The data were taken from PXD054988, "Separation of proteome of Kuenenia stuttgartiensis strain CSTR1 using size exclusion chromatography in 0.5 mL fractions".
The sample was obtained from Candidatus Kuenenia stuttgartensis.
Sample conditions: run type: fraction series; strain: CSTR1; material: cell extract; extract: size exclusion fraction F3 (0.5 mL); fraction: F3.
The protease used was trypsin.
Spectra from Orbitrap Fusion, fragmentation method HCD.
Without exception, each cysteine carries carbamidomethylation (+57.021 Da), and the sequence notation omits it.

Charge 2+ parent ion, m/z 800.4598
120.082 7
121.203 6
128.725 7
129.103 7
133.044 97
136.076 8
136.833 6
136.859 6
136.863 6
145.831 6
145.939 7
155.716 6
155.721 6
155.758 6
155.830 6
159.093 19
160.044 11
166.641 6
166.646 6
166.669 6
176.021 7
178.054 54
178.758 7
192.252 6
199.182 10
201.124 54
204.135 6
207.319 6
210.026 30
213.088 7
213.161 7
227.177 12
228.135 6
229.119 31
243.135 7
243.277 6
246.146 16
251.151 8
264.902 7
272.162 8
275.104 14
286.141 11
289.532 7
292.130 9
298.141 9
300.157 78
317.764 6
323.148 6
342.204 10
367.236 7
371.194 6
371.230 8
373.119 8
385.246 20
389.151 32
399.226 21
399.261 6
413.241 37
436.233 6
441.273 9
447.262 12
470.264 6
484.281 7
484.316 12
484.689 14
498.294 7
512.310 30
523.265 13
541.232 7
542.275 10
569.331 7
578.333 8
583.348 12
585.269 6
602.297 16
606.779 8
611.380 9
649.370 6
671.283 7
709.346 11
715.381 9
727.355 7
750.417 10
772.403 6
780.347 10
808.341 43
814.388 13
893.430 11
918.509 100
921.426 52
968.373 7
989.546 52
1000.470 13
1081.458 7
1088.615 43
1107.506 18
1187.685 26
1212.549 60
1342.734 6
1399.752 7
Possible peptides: {"ADLIVVAPATANFIGK": "99%"}
Formula: C74H122N18O21 | Theoretical neutral mass: 1598.9032 Da | Cleavages seen: 9 of 15 | Protein: Putative 4-phosphopantotheoylcysteine decarboxylase (KsCSTR_32070, Q1Q4T2) | Measured neutral mass: 1598.905 Da | Order not shown by the fragments: A1-L3, P8-A9, N12-I14, G15-K16
Ion assignments: 120.082 is imm. F, 129.103 is y1-H2O+, 204.135 is y2+, 272.162 is a3+, 300.157 is b3+, 342.204 is internal-DLI, 367.236 is internal-VVAP, 385.246 is a4+, 413.241 is b4+, 441.273 is internal-DLIV, 447.262 is y4-NH3+, 484.316 is a5+, 512.310 is b5+, 578.333 is y5+, 602.297 is internal-PATANF, 611.380 is b6+, 649.370 is y6+, 750.417 is y7+, 918.509 is y9+, 989.546 is y10+, 1088.615 is y11+, 1187.685 is y12+